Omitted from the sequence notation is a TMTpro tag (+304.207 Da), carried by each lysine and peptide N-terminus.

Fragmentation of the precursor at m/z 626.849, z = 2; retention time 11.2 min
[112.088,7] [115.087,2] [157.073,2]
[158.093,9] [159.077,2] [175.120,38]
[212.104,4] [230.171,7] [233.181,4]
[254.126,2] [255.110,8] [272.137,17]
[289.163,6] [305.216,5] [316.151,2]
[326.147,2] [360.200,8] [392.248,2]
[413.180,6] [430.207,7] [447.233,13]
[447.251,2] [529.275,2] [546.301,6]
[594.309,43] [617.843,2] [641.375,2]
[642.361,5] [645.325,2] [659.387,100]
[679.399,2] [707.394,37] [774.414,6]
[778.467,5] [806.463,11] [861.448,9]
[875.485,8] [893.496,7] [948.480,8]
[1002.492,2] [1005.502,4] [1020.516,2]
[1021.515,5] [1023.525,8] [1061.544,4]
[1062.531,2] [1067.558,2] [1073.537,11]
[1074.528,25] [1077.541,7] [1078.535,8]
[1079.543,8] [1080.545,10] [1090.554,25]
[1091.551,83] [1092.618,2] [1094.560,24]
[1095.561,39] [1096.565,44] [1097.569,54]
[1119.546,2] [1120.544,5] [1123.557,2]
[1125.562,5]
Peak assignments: 112.088: imm R-NH3; 158.093: y(1)-NH3; 159.077: internal SA; 175.120: y(1); 272.137: y(2)-NH3; 289.163: y(2); 305.216: tag ion; 316.151: internal SDL; 360.200: y(3); 392.248: b(1); 430.207: y(4)-NH3; 447.233: y(4); 529.275: y(5)-NH3; 546.301: y(5); 594.309: b(3); 617.843: precursor-H2O²⁺; 641.375: y(6)-H2O; 642.361: y(6)-NH3; 659.387: y(6); 679.399: a(4); 707.394: b(4); 774.414: y(7); 778.467: a(5); 806.463: b(5); 861.448: y(8); 875.485: b(6)-H2O; 893.496: b(6); 1061.544: b(8)-NH3
Candidates, best first:
- SSDLVSANR | 99%
Chemical formula: C45[13C]7H90N14[15N]2O19 | Monoisotopic mass: 1251.6744 Da | Matched intensity: 46% | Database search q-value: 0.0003 | From protein: Antithrombin-III (Serpinc1, P32261) | Position in protein: 170-178 | Species: Mus musculus | Order taken from the database: none

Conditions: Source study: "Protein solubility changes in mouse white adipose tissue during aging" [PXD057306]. The sample comes from Mus musculus. Conditions of this sample: run type: fraction series; material: white adipose tissue; fraction: basic pH reverse phase fraction 19. Digest: trypsin. Instrument and fragmentation method: Q Exactive HF, HCD.